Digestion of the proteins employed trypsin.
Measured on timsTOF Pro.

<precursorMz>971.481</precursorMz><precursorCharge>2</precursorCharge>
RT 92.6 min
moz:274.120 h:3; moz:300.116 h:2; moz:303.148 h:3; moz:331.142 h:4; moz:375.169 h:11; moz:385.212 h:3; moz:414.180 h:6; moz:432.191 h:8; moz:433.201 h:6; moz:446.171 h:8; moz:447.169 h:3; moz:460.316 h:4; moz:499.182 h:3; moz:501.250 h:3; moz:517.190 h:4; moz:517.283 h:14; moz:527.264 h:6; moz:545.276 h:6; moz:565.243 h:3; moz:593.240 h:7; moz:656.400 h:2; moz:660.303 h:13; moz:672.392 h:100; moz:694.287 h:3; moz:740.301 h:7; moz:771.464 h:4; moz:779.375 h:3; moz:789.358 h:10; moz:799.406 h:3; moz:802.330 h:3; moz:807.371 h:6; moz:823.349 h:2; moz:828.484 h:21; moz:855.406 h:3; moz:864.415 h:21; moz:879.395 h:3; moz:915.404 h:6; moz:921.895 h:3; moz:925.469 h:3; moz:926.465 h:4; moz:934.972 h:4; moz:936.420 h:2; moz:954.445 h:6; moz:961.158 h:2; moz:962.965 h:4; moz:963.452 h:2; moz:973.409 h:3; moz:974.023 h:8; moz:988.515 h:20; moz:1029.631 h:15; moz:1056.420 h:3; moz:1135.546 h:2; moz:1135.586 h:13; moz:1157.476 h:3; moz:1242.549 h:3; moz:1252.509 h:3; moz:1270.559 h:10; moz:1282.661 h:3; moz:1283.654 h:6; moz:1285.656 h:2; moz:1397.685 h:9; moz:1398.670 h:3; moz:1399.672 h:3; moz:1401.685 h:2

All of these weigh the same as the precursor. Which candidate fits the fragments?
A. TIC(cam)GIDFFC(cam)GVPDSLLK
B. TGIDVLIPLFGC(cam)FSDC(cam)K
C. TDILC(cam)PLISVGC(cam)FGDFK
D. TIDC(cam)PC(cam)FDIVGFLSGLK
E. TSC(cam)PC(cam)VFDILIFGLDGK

A, that is, TIC(cam)GIDFFC(cam)GVPDSLLK. Matched b and y fragment ions: 16 for A, 0 for B, 0 for C, 1 for D and 1 for E.

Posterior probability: 99%
Fragment annotation:
460.316	y4
672.392	y6
771.464	y7
828.484	y8
988.515	y9
1135.586	y10
1282.661	y11
1397.685	y12
864.415	y15 2+
375.169	b3
432.191	b4
545.276	b5
660.303	b6
807.371	b7
954.445	b8
1270.559	b11
855.406	y15-H2O 2+
414.180	b4-H2O
527.264	b5-H2O
789.358	b7-H2O
936.420	b8-H2O
517.283	a5
779.375	a7
962.965	parent-NH3 2+
274.120	int. IC(cam)
331.142	int. IC(cam)G
446.171	int. C(cam)GID